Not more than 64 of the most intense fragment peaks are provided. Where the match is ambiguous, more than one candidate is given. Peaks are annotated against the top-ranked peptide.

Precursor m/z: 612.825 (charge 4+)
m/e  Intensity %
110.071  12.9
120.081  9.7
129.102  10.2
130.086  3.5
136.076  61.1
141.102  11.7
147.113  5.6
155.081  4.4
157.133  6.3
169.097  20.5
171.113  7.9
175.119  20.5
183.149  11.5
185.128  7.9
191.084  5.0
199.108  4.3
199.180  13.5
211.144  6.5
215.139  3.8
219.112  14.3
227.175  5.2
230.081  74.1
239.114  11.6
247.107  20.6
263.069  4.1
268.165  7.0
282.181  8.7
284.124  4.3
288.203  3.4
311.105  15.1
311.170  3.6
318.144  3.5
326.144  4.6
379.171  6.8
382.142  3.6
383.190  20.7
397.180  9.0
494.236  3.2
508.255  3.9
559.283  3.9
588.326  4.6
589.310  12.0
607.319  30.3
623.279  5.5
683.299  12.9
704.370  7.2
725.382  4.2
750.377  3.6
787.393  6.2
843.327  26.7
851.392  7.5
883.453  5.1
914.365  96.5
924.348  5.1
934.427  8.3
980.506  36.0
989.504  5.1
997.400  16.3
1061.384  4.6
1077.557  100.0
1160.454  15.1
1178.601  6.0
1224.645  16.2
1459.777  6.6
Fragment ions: 175.119 y1 +R, 288.203 y2 +L, 588.326 y4 +HY, 725.382 y5 +H, 883.453 y7 +SA, 980.506 y8 +P, 1077.557 y9 +P, 1178.601 y10 +T, 1459.777 y13 +PAL, 239.114 b2 +TH, 326.144 b3 +S, 397.180 b4 +A, 494.236 b5 +P, 607.319 b6 +L, 704.370 b7 +P, 989.504 b10 +LGD, 379.171 b4-18, 589.310 b6-18, 1224.645 precursor^2, 268.165 internal PLG, 282.181 internal APL, 284.124 internal DPA, 383.190 internal PLGD, 110.071 imm. H, 136.076 imm. Y
Suggested sequence: THSAPLPLGDPALTPPSAHHYLR
ID confidence: firm, 99%
Alternatives: n/a
PTMs: none
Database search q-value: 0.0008

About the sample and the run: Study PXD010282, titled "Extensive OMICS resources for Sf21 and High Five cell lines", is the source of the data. Species listed for the study: Spodoptera frugiperda and Trichoplusia ni. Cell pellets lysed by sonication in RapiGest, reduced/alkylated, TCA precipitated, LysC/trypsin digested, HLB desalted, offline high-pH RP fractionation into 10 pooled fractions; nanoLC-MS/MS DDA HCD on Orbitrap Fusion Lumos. Recorded for this sample: strain: Sf21; material: cells; extract: tryptic peptides, high pH reversed-phase prefractionated; method: MaxQuant Andromeda peak list, HCD FTMS. For digestion, trypsin was used. Multiply charged fragments may be listed at their singly charged m/z, since the data were charge-deconvoluted.